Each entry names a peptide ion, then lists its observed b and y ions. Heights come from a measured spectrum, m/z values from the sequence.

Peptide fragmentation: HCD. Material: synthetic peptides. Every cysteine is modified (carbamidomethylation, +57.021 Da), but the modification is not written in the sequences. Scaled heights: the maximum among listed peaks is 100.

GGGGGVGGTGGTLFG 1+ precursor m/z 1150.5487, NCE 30
172.072	8	b3
223.108	26	y2
229.093	21	b4
286.115	64	b5
336.192	21	y3
385.183	100	b6
437.239	8	y4
442.204	36	b7
499.226	38	b8
600.274	51	b9
657.295	33	b10
709.352	38	y8
714.317	31	b11
766.373	77	y9
815.364	51	b12
865.441	31	y10
922.463	13	y11
928.448	46	b13
979.484	5	y12
1036.506	10	y13
1075.517	31	b14

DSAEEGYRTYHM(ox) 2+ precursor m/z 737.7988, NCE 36
166.053	100	y1
203.066	89	b2
274.103	40	b3
303.112	98	y2
403.146	42	b4
454.691	4	b8²⁺
466.175	9	y3
472.208	20	y7²⁺
532.189	7	b5
536.729	22	y8²⁺
567.223	9	y4
589.210	2	b6
601.251	24	y9²⁺
636.769	29	y10²⁺
655.276	42	b11²⁺
680.285	24	y11²⁺
723.324	18	y5
886.388	11	y6
908.374	20	b8
943.409	53	y7
1009.422	44	b9
1072.452	36	y8
1172.485	84	b10
1201.494	18	y9
1272.531	4	y10
1309.544	11	b11

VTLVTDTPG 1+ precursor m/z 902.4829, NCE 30
173.092	62	y2
201.123	36	b2
274.140	24	y3
314.207	100	b3
413.276	64	b4
514.324	36	b5
629.350	20	b6
730.398	42	b7

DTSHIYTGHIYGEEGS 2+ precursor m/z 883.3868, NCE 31
106.050	5	y1
163.071	6	y2
217.082	4	b2
292.114	11	y3
441.173	86	b4
478.178	7	y5
506.728	100	b9²⁺
554.257	56	b5
563.270	40	b10²⁺
641.241	21	y6
644.801	15	b11²⁺
673.312	21	b12²⁺
717.320	20	b6
731.833	8	y13²⁺
737.833	31	b13²⁺
754.325	8	y7
775.350	6	y14²⁺
802.355	28	b14²⁺
818.368	11	b7
825.873	4	y15²⁺
830.866	12	b15²⁺
875.389	22	b8
891.384	7	y8
948.406	8	y9
1012.448	49	b9
1049.453	10	y10
1125.532	25	b10
1212.517	28	y11
1288.596	12	b11
1325.601	14	y12
1474.660	3	b13

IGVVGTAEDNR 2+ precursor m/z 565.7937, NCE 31
171.113	17	b2
175.119	1	y1
270.181	48	b3
289.162	15	y2
369.250	5	b4
404.189	3	y3
426.271	1	b5
431.207	5	y8²⁺
480.741	2	y9²⁺
533.231	6	y4
604.269	15	y5
705.316	17	y6
762.338	100	y7
861.406	53	y8
960.474	5	y9
1017.496	16	y10

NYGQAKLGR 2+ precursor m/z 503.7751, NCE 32
175.119	5	y1
232.140	13	y2
278.114	24	b2
335.135	7	b3
336.711	3	y6²⁺
345.224	18	y3
365.222	39	y7²⁺
446.754	48	y8²⁺
463.194	3	b4
473.319	18	y4
534.231	2	b5
544.357	34	y5
672.415	15	y6
729.437	100	y7
775.410	1	b7
892.500	5	y8

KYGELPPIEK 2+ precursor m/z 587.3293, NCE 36
147.113	15	y1
276.155	12	y2
292.166	6	b2
344.687	8	b6²⁺
389.239	3	y3
486.292	16	y4
583.345	100	y5
591.314	28	b5
688.366	10	b6
696.429	10	y6
785.419	3	b7
825.472	1	y7
882.493	24	y8
898.503	7	b8
1027.546	2	b9
1045.556	12	y9

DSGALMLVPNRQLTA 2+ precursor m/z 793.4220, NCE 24
191.103	6	y2
260.088	2	b3
331.125	14	b4
444.209	18	b5
575.249	19	b6
588.346	1	y5
628.363	1	y11²⁺
641.832	4	b12²⁺
688.333	24	b7
698.374	6	b13²⁺
748.898	8	b14²⁺
787.402	30	b8
799.442	100	y7
898.510	27	y8
1011.595	19	y9
1142.635	12	y10
1255.719	2	y11
1395.741	2	b13